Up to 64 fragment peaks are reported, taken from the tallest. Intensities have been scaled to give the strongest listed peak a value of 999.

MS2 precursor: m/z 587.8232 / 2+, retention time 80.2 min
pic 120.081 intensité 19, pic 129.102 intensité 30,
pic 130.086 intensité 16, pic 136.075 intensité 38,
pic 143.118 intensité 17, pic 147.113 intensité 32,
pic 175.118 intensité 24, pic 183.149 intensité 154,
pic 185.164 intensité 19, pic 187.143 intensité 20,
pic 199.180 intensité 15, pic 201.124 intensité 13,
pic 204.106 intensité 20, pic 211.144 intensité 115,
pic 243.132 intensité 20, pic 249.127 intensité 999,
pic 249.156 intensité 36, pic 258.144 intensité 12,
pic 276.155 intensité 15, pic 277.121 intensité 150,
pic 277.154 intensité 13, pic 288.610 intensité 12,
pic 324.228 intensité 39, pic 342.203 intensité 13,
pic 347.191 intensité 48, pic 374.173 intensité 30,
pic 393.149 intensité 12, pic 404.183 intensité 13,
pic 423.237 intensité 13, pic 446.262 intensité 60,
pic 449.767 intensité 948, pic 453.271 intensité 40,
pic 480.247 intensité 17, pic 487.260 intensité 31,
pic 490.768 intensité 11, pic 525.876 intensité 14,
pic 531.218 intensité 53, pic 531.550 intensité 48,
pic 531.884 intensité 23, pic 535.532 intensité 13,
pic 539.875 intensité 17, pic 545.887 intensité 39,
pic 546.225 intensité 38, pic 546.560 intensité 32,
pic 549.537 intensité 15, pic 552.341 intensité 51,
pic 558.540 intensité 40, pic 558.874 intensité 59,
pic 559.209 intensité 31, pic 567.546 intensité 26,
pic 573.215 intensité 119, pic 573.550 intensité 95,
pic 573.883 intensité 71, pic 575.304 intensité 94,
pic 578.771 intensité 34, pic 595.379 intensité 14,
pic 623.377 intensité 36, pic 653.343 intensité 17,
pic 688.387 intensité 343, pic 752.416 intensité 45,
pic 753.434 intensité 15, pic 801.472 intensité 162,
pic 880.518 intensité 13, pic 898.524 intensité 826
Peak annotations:
ion	m/z
y1	147.113
y2	276.155
y3	347.191
y4	446.262
y5	575.304
y6	688.387
y7	801.472
y8	898.524
y8^2	449.767
b2	277.121
b3	374.173
b4	487.260
y1-H2O	129.102
y1-NH3	130.086
y2-H2O	258.144
y8-H2O	880.518
a2	249.127
int(LP-CO)	183.149
int(LP)	211.144
int(LE)	243.132
int(LPL)	324.228
int(LEV)	342.203
int(PLLE)	453.271
int(PLLEV)	552.341
int(PLLEVA)	623.377
Interpretation: M(+31.99)LPLLEVAEK
Match probability: 0.85
Next best: anything else (prob. 0.15)
Calculated monoisotopic mass: 1173.6315 Da
Precursor error: +0.3 ppm
Matched intensity: 79%
From protein: Olfactomedin like 3 (OLFML3, H6UWK6)
Residues: 62-71
Organism: Sus scrofa
Order taken from the database: M1-L2

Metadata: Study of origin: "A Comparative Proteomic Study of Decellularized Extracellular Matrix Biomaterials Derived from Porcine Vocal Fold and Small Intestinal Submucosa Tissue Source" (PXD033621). Sample: Sus scrofa. Conditions of this sample: material: small intestinal submucosa; treatment: decellularized (commercial). Proteins were proteolysed with trypsin. Measurements were performed with Orbitrap Fusion as the instrument.